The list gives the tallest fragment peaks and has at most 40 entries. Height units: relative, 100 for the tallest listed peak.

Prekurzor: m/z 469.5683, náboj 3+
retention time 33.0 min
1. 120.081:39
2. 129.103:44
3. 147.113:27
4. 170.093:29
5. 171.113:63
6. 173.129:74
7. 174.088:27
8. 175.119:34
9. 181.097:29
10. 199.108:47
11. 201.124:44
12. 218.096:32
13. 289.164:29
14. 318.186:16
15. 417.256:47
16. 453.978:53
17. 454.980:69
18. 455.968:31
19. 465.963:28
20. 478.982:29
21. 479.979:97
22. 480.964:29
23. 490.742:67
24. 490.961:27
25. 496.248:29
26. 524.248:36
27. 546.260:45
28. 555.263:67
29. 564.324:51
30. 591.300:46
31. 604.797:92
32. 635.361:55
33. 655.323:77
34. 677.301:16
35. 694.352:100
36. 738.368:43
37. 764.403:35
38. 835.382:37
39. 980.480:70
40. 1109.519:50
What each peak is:
- 120.081: imm F
- 171.113: a2
- 173.129: internal-TV-CO
- 175.119: y1
- 181.097: b2-H2O
- 199.108: b2
- 201.124: internal-TV
- 289.164: y2
- 318.186: y5++
- 417.256: y3
- 490.742: y8++
- 546.260: y9-H2O++
- 555.263: y9++
- 564.324: y4
- 604.797: y10++
- 635.361: y5
- 655.323: y11++
- 764.403: y6
- 980.480: y8
- 1109.519: y9
Peptide candidates:
1) PTVESEEAFKNR (prob. 99%)
Modified residues: none
Backbone bonds with an ion: 10 of 11
Organism: Homo sapiens
Order not fixed by the main ion series: S5-E6

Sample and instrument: organism=Homo sapiens. How were the ions fragmented? By HCD.